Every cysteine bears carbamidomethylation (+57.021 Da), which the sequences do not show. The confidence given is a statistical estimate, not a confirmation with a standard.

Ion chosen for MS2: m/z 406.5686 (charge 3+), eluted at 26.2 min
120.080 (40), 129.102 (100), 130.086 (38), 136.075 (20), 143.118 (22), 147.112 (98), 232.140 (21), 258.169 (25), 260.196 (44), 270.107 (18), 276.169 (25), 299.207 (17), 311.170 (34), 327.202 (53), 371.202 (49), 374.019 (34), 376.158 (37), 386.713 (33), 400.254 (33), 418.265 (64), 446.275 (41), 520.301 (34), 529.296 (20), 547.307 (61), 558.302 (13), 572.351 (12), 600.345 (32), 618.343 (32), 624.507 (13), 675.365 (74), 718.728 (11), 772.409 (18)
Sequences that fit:
- FKGLPGAEGTLK (99%)
Mods: none
Formula: C56H92N14O16
Theoretical neutral mass: 1216.6816 Da
Precursor mass error: +2.0 ppm
Bond coverage: 8 of 11
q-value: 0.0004
From protein: Small ribosomal subunit protein bS16 (rpsP, A0QV37)
Protein positions: 83-94
Species: Mycolicibacterium smegmatis
Observed mass: 1216.684 Da
Residues whose order the peaks leave open: F1-K2, G3-L4, G9-T10
Peak labels: 147.112 is y1, 260.196 is y2, 418.265 is y4, 547.307 is y5, 618.343 is y6, 675.365 is y7, 772.409 is y8, 386.713 is y8 2+, 276.169 is b2, 446.275 is b4, 600.345 is b6, 129.102 is y1-H2O, 130.086 is y1-NH3, 400.254 is y4-H2O, 529.296 is y5-H2O, 572.351 is a6, 299.207 is int KGL, 120.080 is immonium F

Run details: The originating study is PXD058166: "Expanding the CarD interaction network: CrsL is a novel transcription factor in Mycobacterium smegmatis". Species sampled: Mycolicibacterium smegmatis. FLAG pull-downs were used to find interaction partners of the essential transcription factor CarD and of ApeB in Mycobacterium smegmatis. Eluates from CarD-FLAG, ApeB-FLAG and untagged wild-type strains were analysed at exponential and stationary growth phase, one run each. The protease used was trypsin. Instrument: Orbitrap Fusion Lumos, HCD.